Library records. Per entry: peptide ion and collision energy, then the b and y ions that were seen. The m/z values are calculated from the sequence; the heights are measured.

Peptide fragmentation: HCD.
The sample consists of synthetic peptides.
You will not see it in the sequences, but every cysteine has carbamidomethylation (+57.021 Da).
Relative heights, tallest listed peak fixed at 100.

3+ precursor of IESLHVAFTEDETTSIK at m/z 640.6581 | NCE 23
mass=839.420, height=100 <y15^2>
mass=793.394, height=83 <y7>
mass=243.134, height=47 <b2>
mass=903.941, height=41 <y16^2>
mass=922.436, height=40 <y8>
mass=897.483, height=29 <b8>
mass=1023.484, height=26 <y9>
mass=549.324, height=24 <y5>
mass=750.414, height=23 <b7>
mass=512.246, height=21 <y9^2>
mass=499.769, height=19 <b9^2>
mass=679.377, height=16 <b6>
mass=375.711, height=16 <b7^2>
mass=678.367, height=16 <y6>
mass=340.192, height=15 <b6^2>
mass=585.780, height=13 <y10^2>
mass=449.245, height=13 <b8^2>
mass=621.804, height=12 <b11^2>
mass=686.325, height=12 <b12^2>
mass=564.290, height=12 <b10^2>
mass=998.531, height=12 <b9>
mass=1170.552, height=11 <y10>
mass=448.277, height=11 <y4>
mass=739.362, height=7 <y13^2>
mass=147.113, height=6 <y1>
mass=347.229, height=5 <y3>
mass=461.722, height=5 <y8^2>
mass=1127.573, height=5 <b10>
mass=1241.590, height=5 <y11>
mass=397.201, height=5 <y7^2>
mass=580.309, height=4 <b5>
mass=260.197, height=4 <y2>

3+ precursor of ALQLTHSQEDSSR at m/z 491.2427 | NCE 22
mass=644.300, height=100 <y11^2>
mass=580.271, height=50 <y10^2>
mass=185.128, height=28 <b2>
mass=523.729, height=20 <y9^2>
mass=313.187, height=10 <b3>
mass=473.205, height=7 <y8^2>
mass=464.210, height=4 <y4>
mass=593.253, height=3 <y5>
mass=700.842, height=3 <y12^2>
mass=808.343, height=3 <y7>
mass=349.183, height=2 <y3>
mass=426.271, height=2 <b4>
mass=562.273, height=1 <b10^2>
mass=175.119, height=1 <y1>
mass=404.675, height=1 <y7^2>
mass=945.402, height=1 <y8>

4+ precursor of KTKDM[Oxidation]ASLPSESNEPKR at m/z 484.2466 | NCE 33
mass=522.259, height=100 <y9^2>
mass=348.509, height=39 <y9^3>
mass=400.267, height=20 <y3>
mass=473.733, height=18 <y8^2>
mass=730.384, height=11 <y6>
mass=946.459, height=10 <y8>
mass=175.119, height=8 <y1>
mass=365.696, height=7 <y6^2>
mass=859.427, height=6 <y7>
mass=643.352, height=6 <y5>
mass=430.217, height=5 <y7^2>
mass=578.801, height=5 <y10^2>
mass=446.234, height=5 <b8^2>
mass=200.637, height=5 <y3^2>
mass=529.309, height=5 <y4>
mass=389.692, height=4 <b7^2>
mass=778.376, height=4 <b7>
mass=891.460, height=3 <b8>
mass=602.628, height=3 <y16^3>
mass=1043.512, height=3 <y9>
mass=322.180, height=2 <y5^2>
mass=415.214, height=2 <y11^3>
mass=346.176, height=2 <b6^2>
mass=230.150, height=2 <b2>
mass=691.344, height=2 <b6>
mass=538.276, height=2 <b10^2>
mass=620.307, height=1 <b5>
mass=303.214, height=1 <y2>
mass=494.760, height=1 <b9^2>
mass=622.318, height=1 <y11^2>
mass=386.203, height=1 <y10^3>
mass=602.798, height=1 <b11^2>
mass=310.657, height=1 <b5^2>
mass=646.314, height=1 <b12^2>
mass=473.272, height=1 <b4>
mass=402.201, height=1 <b11^3>
mass=568.946, height=1 <y15^3>
mass=358.245, height=1 <b3>
mass=657.836, height=1 <y12^2>
mass=788.867, height=1 <y14^2>
mass=703.335, height=1 <b13^2>
mass=359.187, height=1 <b10^3>
mass=587.289, height=1 <b16^3>

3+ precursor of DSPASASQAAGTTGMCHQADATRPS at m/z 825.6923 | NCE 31
mass=866.380, height=100 <y17^2>
mass=830.862, height=88 <y16^2>
mass=531.289, height=76 <y5>
mass=973.926, height=74 <y19^2>
mass=717.353, height=71 <y7>
mass=795.343, height=66 <y15^2>
mass=1052.960, height=54 <y21^2>
mass=845.411, height=53 <y8>
mass=982.470, height=46 <y9>
mass=1142.501, height=37 <y10>
mass=646.315, height=34 <y6>
mass=1009.444, height=34 <y20^2>
mass=716.309, height=31 <y13^2>
mass=1589.679, height=29 <y15>
mass=1330.563, height=26 <y12>
mass=371.156, height=25 <b4>
mass=665.785, height=25 <y12^2>
mass=1088.479, height=24 <y22^2>
mass=1431.610, height=23 <y13>
mass=1044.459, height=18 <b12>
mass=930.410, height=18 <y18^2>
mass=300.119, height=17 <b3>
mass=766.833, height=16 <y14^2>
mass=460.251, height=16 <y4>
mass=1273.541, height=16 <y11>
mass=458.188, height=15 <b5>
mass=203.066, height=15 <b2>
mass=203.103, height=15 <y2>
mass=491.739, height=15 <y9^2>
mass=359.204, height=15 <y3>
mass=571.754, height=14 <y10^2>
mass=1660.717, height=13 <y16>
mass=1532.658, height=11 <y14>
mass=616.257, height=10 <b7>
mass=529.225, height=9 <b6>
mass=637.274, height=7 <y11^2>
mass=1136.987, height=5 <b23^2>
mass=1137.005, height=5 <y23^2>
mass=744.316, height=5 <b8>

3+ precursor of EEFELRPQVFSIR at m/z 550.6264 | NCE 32
mass=558.338, height=100 <y9^2>
mass=696.393, height=93 <y11^2>
mass=622.859, height=77 <y10^2>
mass=501.796, height=35 <y8^2>
mass=846.483, height=19 <y7>
mass=522.303, height=15 <y4>
mass=259.092, height=9 <b2>
mass=760.915, height=8 <y12^2>
mass=621.372, height=7 <y5>
mass=375.235, height=7 <y3>
mass=175.119, height=6 <y1>
mass=423.745, height=6 <y7^2>
mass=749.430, height=3 <y6>
mass=288.203, height=1 <y2>
mass=261.655, height=1 <y4^2>
mass=406.161, height=1 <b3>

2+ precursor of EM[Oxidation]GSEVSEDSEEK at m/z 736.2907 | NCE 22
mass=736.282, height=100 <b7>
mass=736.300, height=100 <y6>
mass=823.332, height=28 <y7>
mass=922.400, height=11 <y8>
mass=1195.496, height=6 <y11>
mass=607.257, height=4 <y5>
mass=1051.443, height=4 <y9>
mass=277.085, height=4 <b2>
mass=492.230, height=2 <y4>
mass=649.250, height=2 <b6>
mass=276.155, height=2 <y2>
mass=147.113, height=1 <y1>
mass=550.181, height=1 <b5>
mass=1138.475, height=1 <y10>
mass=671.769, height=1 <y12^2>
mass=598.252, height=1 <y11^2>
mass=405.198, height=1 <y3>
mass=421.139, height=1 <b4>
mass=334.107, height=1 <b3>
mass=980.351, height=1 <b9>
mass=865.324, height=1 <b8>
mass=1325.469, height=1 <b12>
mass=569.741, height=1 <y10^2>
mass=526.225, height=1 <y9^2>
mass=1067.383, height=1 <b10>

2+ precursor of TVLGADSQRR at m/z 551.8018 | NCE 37
mass=175.119, height=100 <y1>
mass=201.123, height=90 <b2>
mass=451.744, height=54 <y8^2>
mass=772.384, height=50 <b8>
mass=661.338, height=47 <y5>
mass=789.396, height=41 <y7>
mass=546.311, height=21 <y4>
mass=902.480, height=20 <y8>
mass=644.325, height=18 <b7>
mass=501.278, height=16 <y9^2>
mass=928.485, height=13 <b9>
mass=395.202, height=13 <y7^2>
mass=331.172, height=9 <y5^2>

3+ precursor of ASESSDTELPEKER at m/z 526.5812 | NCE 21
mass=710.334, height=100 <y12^2>
mass=645.812, height=70 <y11^2>
mass=753.850, height=33 <y13^2>
mass=159.076, height=25 <b2>
mass=602.296, height=19 <y10^2>
mass=501.267, height=10 <y8^2>
mass=558.780, height=6 <y9^2>
mass=288.119, height=4 <b3>